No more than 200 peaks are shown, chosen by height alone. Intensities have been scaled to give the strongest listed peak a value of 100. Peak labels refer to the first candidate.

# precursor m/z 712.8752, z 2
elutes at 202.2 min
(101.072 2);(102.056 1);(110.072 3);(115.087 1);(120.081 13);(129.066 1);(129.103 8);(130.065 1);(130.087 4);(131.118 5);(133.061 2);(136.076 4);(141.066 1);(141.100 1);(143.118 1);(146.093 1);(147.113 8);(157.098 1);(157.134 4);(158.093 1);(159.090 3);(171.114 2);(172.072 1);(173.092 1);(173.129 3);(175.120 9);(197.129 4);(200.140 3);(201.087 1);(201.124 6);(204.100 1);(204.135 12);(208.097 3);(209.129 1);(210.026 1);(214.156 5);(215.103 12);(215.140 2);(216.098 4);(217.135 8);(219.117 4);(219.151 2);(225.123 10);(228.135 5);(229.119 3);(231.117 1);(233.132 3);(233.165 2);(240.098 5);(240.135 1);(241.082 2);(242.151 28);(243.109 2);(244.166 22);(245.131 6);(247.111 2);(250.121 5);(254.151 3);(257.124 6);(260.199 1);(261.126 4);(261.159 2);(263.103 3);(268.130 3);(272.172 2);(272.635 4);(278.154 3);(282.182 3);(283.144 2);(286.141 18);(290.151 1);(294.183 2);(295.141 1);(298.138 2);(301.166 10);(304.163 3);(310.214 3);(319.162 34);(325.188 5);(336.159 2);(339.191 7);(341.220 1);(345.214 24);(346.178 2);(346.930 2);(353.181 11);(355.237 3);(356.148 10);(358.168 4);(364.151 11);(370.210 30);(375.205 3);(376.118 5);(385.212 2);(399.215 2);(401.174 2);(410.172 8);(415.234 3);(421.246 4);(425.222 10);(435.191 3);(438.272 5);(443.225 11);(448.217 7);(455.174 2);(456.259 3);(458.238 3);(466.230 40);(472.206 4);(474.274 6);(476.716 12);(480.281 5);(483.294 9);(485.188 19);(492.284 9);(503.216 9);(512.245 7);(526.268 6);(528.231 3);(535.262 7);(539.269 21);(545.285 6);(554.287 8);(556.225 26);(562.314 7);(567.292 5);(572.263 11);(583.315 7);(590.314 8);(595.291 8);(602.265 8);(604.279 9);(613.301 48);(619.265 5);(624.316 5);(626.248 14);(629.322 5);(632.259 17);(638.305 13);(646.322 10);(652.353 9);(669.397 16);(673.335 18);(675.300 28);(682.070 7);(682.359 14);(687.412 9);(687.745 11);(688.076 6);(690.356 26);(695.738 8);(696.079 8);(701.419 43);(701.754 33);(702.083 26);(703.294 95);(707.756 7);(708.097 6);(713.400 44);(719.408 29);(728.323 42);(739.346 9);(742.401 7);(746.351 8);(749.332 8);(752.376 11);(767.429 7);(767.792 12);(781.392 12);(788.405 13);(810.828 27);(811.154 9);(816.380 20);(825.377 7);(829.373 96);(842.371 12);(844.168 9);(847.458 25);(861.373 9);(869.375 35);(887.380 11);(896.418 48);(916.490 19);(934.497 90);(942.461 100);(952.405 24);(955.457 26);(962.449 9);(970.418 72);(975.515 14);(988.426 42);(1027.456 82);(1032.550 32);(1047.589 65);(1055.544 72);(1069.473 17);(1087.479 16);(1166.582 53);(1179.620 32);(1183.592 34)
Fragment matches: 147.113 y1, 204.135 y2, 319.162 y3, 466.230 y4, 613.301 y5, 728.323 y6, 829.373 y7, 942.461 y8, 1055.544 y9, 1183.592 y10, 242.151 b2, 370.210 b3, 483.294 b4, 129.103 y1-H2O, 130.087 y1-NH3, 1166.582 y10-NH3, 225.123 b2-NH3, 353.181 b3-NH3, 214.156 a2, 355.237 internal QLI, 364.151 internal TDF, 410.172 internal DFF, 101.072 imm(Q), 120.081 imm(F)
Candidate sequences:
1) IQQLITDFFN(deam)GK: 0.99
Precursor mass error: +0.8 ppm
Matched intensity: 26%
Bond coverage: 10 of 11
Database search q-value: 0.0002
Protein's organism: Toxoplasma gondii

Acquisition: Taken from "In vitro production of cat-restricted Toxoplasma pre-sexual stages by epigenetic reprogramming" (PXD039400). The study covers Homo sapiens and Toxoplasma gondii RH. Recorded for this sample: strain: RH AP2XII-1 mAID / AP2XI-2 mAID; material: infected human foreskin fibroblast cells; genotype: AP2XII-1 and AP2XI-2 conditional double knockdown (auxin-inducible degron); treatment: indole-3-acetic acid (AP2 depletion); time: 48 h; medium: DMEM with 10% fetal bovine serum. Cleavage enzyme: trypsin. Tandem mass spectra were obtained on Q Exactive HF.